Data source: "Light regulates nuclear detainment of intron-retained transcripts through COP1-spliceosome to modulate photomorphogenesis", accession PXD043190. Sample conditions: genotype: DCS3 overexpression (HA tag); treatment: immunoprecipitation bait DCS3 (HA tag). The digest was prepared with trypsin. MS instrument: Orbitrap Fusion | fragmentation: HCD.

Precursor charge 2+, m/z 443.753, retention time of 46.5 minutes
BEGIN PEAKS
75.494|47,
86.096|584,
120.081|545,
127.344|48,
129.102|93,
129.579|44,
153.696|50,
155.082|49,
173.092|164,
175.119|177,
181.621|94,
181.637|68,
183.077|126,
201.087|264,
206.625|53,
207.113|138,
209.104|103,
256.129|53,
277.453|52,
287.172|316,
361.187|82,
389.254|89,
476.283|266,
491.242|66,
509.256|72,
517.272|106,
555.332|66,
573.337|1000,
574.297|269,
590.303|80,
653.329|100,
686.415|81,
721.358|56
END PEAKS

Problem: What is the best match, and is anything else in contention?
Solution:
- EALPSLTR (98%)

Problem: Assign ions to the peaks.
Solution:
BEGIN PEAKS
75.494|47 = n/a,
86.096|584 = Imm-L/I,
120.081|545 = n/a,
127.344|48 = n/a,
129.102|93 = n/a,
129.579|44 = n/a,
153.696|50 = n/a,
155.082|49 = n/a,
173.092|164 = a2,
175.119|177 = y1,
181.621|94 = n/a,
181.637|68 = n/a,
183.077|126 = b2-18,
201.087|264 = b2,
206.625|53 = n/a,
207.113|138 = n/a,
209.104|103 = n/a,
256.129|53 = n/a,
277.453|52 = n/a,
287.172|316 = y5^2,
361.187|82 = n/a,
389.254|89 = y3,
476.283|266 = y4,
491.242|66 = n/a,
509.256|72 = n/a,
517.272|106 = n/a,
555.332|66 = n/a,
573.337|1000 = y5,
574.297|269 = n/a,
590.303|80 = n/a,
653.329|100 = n/a,
686.415|81 = y6,
721.358|56 = n/a
END PEAKS

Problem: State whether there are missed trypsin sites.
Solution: Missed sites: 0.